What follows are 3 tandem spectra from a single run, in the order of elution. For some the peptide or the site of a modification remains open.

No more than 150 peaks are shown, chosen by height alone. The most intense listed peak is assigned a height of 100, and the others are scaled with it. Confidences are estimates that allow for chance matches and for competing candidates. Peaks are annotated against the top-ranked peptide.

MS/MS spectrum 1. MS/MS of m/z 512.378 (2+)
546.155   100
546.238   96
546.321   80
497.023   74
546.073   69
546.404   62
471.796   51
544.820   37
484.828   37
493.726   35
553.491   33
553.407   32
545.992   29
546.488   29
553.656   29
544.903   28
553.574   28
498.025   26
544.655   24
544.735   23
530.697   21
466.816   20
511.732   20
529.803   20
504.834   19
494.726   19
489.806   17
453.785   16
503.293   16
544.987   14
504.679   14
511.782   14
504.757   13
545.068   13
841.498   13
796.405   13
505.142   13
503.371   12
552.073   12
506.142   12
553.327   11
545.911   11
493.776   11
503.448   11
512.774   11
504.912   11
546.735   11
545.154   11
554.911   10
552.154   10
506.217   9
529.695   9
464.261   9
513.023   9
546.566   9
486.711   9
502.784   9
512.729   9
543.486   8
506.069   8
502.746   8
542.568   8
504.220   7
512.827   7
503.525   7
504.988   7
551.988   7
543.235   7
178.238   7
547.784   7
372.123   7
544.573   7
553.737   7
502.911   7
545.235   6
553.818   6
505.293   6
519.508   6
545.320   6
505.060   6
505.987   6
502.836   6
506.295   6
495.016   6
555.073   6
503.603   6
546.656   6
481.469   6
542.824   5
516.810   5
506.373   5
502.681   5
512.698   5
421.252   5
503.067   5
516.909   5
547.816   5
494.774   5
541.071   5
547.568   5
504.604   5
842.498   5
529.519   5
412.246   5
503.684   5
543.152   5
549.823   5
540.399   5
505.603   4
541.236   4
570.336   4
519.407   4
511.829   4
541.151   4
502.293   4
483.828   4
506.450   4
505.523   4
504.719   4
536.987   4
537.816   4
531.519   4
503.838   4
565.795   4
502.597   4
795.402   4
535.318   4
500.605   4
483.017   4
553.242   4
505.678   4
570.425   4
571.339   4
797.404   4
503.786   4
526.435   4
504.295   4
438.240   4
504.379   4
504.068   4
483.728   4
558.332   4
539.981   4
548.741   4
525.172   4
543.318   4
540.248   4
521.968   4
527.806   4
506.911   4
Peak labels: no ion series assigned
Match: not identified
Measured neutral mass: 1022.741 Da

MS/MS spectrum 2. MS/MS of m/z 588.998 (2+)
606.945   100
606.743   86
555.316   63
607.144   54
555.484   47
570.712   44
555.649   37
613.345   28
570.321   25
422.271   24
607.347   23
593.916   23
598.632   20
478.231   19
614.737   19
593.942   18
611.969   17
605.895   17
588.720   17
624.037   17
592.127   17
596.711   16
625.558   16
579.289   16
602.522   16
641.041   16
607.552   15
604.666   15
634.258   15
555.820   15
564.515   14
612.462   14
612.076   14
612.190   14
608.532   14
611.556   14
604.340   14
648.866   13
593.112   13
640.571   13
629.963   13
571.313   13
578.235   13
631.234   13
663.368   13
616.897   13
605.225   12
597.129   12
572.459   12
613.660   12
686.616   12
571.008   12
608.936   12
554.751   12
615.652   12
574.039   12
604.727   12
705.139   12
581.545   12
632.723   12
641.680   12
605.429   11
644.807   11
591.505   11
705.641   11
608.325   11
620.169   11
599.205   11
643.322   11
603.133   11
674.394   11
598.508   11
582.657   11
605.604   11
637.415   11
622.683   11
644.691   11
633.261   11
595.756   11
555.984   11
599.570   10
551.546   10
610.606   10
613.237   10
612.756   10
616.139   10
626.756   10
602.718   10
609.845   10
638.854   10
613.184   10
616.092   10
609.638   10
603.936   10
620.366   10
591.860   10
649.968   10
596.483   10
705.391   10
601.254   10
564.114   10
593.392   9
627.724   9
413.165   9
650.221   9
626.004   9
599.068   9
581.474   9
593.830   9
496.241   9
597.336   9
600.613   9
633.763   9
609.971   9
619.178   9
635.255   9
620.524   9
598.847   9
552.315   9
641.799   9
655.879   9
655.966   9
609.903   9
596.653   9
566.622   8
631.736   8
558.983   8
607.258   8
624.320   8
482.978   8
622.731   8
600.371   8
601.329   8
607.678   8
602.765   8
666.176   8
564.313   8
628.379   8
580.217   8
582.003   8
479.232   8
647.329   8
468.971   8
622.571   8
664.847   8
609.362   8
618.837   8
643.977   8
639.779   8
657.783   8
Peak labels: no ion series assigned
Match: no peptide assigned
Measured neutral mass: 1175.981 Da

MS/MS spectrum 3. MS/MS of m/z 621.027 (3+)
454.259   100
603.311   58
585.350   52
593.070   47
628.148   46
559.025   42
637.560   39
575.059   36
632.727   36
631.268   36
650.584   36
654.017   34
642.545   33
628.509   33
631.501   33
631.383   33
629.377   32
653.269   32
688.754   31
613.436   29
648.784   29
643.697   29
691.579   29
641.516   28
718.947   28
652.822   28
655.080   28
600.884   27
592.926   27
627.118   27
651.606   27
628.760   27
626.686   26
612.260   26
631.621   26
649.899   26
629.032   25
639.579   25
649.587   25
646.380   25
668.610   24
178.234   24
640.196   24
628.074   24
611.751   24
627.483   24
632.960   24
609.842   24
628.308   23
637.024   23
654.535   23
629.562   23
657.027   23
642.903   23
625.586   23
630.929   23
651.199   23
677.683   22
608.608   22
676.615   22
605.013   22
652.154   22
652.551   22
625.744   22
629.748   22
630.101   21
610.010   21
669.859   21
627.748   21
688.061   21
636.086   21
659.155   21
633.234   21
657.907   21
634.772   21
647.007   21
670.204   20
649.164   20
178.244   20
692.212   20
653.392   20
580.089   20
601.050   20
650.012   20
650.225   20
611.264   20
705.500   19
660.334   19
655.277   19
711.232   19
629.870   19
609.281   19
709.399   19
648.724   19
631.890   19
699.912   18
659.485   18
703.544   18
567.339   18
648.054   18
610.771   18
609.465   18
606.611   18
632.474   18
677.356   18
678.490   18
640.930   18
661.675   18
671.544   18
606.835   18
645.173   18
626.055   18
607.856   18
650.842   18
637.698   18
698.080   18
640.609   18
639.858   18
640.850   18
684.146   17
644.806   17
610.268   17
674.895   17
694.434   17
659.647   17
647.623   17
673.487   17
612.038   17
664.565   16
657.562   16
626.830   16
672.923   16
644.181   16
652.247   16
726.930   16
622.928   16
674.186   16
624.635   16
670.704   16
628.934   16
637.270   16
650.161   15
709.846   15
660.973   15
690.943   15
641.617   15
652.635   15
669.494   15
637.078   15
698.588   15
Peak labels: no ion series assigned
Match: no confident match
Measured neutral mass: 1860.059 Da

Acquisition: The specimen is from Homo sapiens. Sample details: material: kidney tumor tissue; clinical group: clear cell renal cell carcinoma. Note that the peptides were measured with no protease digestion. MS/MS on LTQ Orbitrap, fragmentation by CID.